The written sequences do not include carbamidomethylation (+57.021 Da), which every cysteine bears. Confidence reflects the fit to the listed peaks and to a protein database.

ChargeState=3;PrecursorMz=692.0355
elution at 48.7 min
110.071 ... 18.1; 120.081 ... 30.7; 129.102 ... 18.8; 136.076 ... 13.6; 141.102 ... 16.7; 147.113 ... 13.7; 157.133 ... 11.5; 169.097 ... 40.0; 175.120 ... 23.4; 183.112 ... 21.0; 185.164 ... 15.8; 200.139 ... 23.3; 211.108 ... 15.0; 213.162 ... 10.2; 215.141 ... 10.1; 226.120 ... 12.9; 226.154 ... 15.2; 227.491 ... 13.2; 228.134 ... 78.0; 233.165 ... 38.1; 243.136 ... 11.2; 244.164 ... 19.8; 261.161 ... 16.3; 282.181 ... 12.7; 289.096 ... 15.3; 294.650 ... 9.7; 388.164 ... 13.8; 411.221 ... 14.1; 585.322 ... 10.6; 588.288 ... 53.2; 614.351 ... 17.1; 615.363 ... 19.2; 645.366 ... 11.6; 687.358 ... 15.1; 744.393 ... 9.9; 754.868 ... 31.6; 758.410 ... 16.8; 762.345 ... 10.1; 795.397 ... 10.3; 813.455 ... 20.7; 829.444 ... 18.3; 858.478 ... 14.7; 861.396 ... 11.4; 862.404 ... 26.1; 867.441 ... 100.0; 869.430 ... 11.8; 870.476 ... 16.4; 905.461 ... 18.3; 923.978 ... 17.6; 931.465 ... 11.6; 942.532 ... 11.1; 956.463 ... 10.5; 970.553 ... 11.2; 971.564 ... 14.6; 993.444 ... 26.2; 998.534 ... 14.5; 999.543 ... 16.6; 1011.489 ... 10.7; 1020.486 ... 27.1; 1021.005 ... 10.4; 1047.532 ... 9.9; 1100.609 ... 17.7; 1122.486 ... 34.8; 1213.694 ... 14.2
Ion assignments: no assignments
Interpretation: not identified

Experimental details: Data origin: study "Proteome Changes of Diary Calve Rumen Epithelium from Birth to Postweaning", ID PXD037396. The sample was prepared from Bos taurus. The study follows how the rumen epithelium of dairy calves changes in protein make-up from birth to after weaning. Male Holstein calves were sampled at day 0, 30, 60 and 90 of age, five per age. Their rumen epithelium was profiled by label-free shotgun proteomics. Recorded for this sample: strain: Holstein; material: rumen epithelium. Digestion protease: trypsin. Instrument = Q Exactive HF; fragmentation = HCD.